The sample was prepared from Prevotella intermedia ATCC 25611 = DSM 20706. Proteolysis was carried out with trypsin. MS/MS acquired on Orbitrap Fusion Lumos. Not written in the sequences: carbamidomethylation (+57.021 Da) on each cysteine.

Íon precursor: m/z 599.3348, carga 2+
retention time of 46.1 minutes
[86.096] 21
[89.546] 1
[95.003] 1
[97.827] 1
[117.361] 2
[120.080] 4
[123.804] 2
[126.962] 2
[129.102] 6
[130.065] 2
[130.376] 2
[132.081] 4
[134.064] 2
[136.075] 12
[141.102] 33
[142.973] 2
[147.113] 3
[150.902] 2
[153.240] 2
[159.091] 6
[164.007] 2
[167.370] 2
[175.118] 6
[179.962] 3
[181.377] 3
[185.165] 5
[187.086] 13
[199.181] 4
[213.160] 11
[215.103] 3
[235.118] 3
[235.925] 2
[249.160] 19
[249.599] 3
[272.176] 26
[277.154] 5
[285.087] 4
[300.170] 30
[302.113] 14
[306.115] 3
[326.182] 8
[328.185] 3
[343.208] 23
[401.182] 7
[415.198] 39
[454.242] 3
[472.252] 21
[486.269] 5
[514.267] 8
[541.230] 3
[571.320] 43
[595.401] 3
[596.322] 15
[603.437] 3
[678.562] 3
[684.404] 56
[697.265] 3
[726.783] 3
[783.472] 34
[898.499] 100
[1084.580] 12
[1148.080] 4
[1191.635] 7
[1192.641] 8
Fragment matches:
- 175.118: y1 +R
- 343.208: y3 +PA
- 472.252: y4 +E
- 571.320: y5 +V
- 684.404: y6 +L
- 783.472: y7 +V
- 898.499: y8 +D
- 1084.580: y9 +W
- 300.170: b2 +LW
- 415.198: b3 +D
- 514.267: b4 +V
- 326.182: y3-NH3
- 454.242: y4-H2O
- 272.176: a2
- 486.269: a4
- 185.165: int VL-CO
- 213.160: int VL
- 215.103: int DV
- 302.113: int WD
- 328.185: int DVL
- 401.182: int WDV
- 86.096: Imm-L/I
- 159.091: Imm-W
Call: LWDVLVEPAR [99%]
Elemental formula: C56H88N14O15
Calculated monoisotopic mass: 1196.6554 Da
Error: -0.3 ppm
Bond coverage: 8 of 9
Neutral mass: 1196.655 Da
Order not shown by the fragments: P8-A9